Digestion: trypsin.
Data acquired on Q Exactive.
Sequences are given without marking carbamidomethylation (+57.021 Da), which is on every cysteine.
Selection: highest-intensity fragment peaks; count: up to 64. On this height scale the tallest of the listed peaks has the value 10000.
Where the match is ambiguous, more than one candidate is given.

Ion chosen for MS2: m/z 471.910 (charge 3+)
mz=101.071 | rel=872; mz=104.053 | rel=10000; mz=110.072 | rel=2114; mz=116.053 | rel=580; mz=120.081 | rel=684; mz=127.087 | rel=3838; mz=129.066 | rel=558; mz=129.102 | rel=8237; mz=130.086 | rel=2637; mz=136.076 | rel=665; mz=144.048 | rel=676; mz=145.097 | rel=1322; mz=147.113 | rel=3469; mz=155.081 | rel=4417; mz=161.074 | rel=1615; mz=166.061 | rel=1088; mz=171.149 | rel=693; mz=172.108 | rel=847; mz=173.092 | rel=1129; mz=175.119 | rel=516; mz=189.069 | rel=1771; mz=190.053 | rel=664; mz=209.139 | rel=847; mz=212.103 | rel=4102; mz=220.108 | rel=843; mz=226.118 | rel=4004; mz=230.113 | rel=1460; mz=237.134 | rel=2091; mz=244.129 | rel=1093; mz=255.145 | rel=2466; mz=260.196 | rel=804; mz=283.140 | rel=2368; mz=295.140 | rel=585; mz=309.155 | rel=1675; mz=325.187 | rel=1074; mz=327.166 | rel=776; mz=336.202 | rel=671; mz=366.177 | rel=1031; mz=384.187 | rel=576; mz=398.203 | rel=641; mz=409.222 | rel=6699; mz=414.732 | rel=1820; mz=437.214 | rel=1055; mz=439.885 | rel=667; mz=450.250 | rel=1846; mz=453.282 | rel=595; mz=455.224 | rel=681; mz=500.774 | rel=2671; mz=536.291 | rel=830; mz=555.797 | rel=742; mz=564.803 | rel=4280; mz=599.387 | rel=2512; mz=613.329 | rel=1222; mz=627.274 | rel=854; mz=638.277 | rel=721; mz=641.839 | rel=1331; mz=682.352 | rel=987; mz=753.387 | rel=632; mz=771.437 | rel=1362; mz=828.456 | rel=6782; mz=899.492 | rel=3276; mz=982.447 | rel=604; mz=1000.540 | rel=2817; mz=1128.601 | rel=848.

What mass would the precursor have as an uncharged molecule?
The calculation (m/z − 1.00728) × 3 returns 1412.708 Da.

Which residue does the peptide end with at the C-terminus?
K, that is, lysine.

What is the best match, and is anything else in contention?
#1 MGPGATAGGDKPNLK, 99%

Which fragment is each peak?
101.07 int. GA-CO
104.05 imm. M
127.09 int. GP-CO
129.07 int. GA
129.10 y1-H2O
130.09 y1-NH3
145.10 int. AT-CO
147.11 y1
155.08 int. GP
161.07 a2
173.09 int. AT
189.07 b2
212.10 int. PN
226.12 int. PGA
230.11 int. GAT
244.13 int. DK
260.20 y2
283.14 int. GPGA
325.19 int. PNL
327.17 int. PGAT
398.20 int. GDKP
409.22 y13^3+
414.73 y8^2+
450.25 y9^2+
453.28 y4-H2O
455.22 int. DKPN
500.77 y10^2+
536.29 y11^2+
555.80 y12-H2O^2+
564.80 y12^2+
599.39 y5
613.33 y13^2+
641.84 y14^2+
771.44 y7
828.46 y8
899.49 y9
1000.54 y10
1128.60 y12